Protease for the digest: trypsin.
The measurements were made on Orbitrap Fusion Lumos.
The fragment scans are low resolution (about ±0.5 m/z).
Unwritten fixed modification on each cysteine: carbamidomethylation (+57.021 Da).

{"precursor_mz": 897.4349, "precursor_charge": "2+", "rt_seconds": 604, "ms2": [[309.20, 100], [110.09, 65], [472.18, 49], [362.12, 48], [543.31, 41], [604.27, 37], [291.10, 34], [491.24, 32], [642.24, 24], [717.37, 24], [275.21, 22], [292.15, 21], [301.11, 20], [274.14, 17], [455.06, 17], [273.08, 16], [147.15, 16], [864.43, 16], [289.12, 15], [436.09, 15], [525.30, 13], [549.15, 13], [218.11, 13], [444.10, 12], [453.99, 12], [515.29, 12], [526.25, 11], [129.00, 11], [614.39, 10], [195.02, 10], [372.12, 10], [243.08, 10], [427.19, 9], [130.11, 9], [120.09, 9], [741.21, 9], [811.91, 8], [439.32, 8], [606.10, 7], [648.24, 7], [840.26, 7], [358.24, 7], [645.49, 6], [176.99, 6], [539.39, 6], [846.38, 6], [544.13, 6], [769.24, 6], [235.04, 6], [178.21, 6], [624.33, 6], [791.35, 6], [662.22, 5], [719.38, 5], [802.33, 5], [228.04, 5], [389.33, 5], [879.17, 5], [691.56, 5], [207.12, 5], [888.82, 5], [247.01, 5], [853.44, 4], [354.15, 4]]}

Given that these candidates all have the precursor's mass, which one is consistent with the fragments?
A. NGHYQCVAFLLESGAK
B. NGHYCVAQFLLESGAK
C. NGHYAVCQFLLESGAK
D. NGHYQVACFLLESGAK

NGHYAVCQFLLESGAK, labeled C. Matched b and y ion counts: 14 for A, 15 for B, 17 for C and 14 for D.

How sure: near certain
Fragment matches: 110.09: imm H | 120.09: imm F | 129.00: y_1-H2O+ | 147.15: y_1+ | 218.11: y_2+ | 275.21: y_3+ | 291.10: b_3-H2O+ | 309.20: b_3+ | 362.12: y_4+ | 444.10: a_4+ | 455.06: b_4-NH3+ | 472.18: b_4+ | 491.24: y_5+ | 515.29: a_5+ | 525.30: b_5-H2O+ | 543.31: b_5+ | 544.13: b_5+ 13C | 604.27: y_6+ | 624.33: b_6-H2O+ | 642.24: b_6+ | 717.37: y_7+ | 802.33: b_7+ | 811.91: y_14++ | 846.38: y_8-H2O+ | 864.43: y_8+